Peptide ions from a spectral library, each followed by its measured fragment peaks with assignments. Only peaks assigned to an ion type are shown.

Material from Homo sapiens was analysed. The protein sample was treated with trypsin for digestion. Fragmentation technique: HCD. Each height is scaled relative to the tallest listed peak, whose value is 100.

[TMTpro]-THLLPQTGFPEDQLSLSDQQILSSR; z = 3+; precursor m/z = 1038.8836
120.080	6	immonium F
175.118	8	y1
199.107	6	PE-28 internal
226.118	19	PQ internal
227.102	8	PE internal
272.164	8	b2^2+
309.155	8	PQT-18 internal
327.166	9	PQT internal
328.706	13	b3^2+
342.129	14	PED internal
349.182	12	y3
384.187	12	PQTG internal
385.248	11	b4^2+
406.263	11	b1
462.266	13	y4
470.187	14	PEDQ internal
531.254	6	PQTGF internal
543.321	38	b2
567.832	7	b8-18^2+
575.349	6	y5
576.838	6	b8^2+
628.410	14	a3
656.405	65	b3
741.493	11	a4
769.488	100	b4
831.465	27	y7
946.492	8	y8
1033.523	23	y9
1146.607	13	y10
1233.639	32	y11
1299.736	7	b9
1346.722	11	y12
1474.781	7	y13
1475.783	8	y13 isotope
1815.901	11	y16
1816.905	19	y16 isotope
Match probability: 99%

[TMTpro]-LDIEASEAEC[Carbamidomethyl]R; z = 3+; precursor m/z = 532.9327
158.092	12	y1-17
175.118	39	y1
305.215	31	cleaved tag
318.123	13	y2-17
335.149	31	y2
418.298	29	b1
464.190	16	y3
505.330	100	a2
535.226	52	y4
618.411	12	a3
646.409	81	b3
664.268	26	y5
751.301	49	y6
775.450	47	b4
822.338	36	y7
Match probability: 99%